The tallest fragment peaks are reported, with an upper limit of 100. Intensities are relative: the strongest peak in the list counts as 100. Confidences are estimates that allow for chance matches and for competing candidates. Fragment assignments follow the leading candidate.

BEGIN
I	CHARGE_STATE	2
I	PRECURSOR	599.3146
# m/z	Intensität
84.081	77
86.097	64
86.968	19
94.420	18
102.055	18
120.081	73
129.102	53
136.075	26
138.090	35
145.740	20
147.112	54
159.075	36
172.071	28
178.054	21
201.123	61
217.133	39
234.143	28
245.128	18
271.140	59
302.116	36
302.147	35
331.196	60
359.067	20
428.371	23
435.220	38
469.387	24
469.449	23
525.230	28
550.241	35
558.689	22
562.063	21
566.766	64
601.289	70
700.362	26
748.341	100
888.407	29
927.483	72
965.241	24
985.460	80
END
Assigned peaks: [(84.081, "immonium K-NH3"), (86.097, "immonium L/I"), (102.055, "immonium E"), (129.102, "y1-H2O+"), (147.112, "y1+"), (172.071, "b2+"), (271.140, "b3+"), (601.289, "y6+"), (700.362, "y7+"), (927.483, "y9+")]
Rank 1: NGVLNVGPNGEK
How sure: 90%
Share of listed intensity explained: 33%
Bond coverage: 5 of 11
Organism: Flavobacterium johnsoniae
Measured neutral mass: 1196.615 Da
Residues whose order the peaks leave open: N1-G2, L4-N5, G7-E11

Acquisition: Organism of origin: Flavobacterium johnsoniae. Recorded for this sample: strain: CJ1827 (streptomycin-resistant derivative of ATCC 17061); material: cell lysate; medium: Casitone Yeast Extract (CYE); extract: anti-GFP co-immunoprecipitation after DSSO cross-linking. Digestion: trypsin. Mass spectrometer used: Q Exactive Plus. Fragment peaks have been charge-reduced to 1+ wherever their charge could be determined.